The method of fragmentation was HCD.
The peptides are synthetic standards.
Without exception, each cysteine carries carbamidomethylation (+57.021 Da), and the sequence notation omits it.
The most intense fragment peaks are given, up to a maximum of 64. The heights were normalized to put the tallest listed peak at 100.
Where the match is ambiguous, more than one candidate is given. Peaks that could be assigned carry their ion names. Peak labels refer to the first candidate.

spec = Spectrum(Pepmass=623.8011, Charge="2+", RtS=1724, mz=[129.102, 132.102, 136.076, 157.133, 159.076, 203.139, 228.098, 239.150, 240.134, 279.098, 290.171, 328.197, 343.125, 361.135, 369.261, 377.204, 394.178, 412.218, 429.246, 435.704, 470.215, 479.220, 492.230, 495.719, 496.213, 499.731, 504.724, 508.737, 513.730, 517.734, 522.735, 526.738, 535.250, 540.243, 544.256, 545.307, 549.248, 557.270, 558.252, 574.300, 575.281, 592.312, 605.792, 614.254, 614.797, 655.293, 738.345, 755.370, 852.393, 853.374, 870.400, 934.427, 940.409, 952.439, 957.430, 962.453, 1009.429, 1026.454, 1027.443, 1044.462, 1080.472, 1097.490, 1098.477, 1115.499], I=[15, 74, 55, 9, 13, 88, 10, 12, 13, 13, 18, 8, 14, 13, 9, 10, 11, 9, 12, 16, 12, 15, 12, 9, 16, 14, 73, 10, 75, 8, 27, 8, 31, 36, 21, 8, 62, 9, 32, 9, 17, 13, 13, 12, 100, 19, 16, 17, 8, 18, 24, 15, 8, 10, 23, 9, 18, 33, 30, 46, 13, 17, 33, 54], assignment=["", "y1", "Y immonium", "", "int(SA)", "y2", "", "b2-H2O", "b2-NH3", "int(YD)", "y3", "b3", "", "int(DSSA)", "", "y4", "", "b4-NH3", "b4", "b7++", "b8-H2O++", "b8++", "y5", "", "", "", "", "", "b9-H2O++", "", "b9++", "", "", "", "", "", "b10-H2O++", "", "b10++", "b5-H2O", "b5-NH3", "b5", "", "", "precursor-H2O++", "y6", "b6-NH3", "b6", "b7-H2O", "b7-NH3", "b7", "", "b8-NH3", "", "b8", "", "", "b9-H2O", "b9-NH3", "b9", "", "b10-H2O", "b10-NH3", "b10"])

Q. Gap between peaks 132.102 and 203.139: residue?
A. Taking the difference yields 71.037, in agreement with alanine (A), residue mass 71.037.

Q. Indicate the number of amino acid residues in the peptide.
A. It has 11 residues.

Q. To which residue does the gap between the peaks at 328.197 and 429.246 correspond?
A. That is a gap of 101.049, so it matches threonine (T) (residue mass 101.048).

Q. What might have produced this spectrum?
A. {"QKATYYDSSAI": 0.99}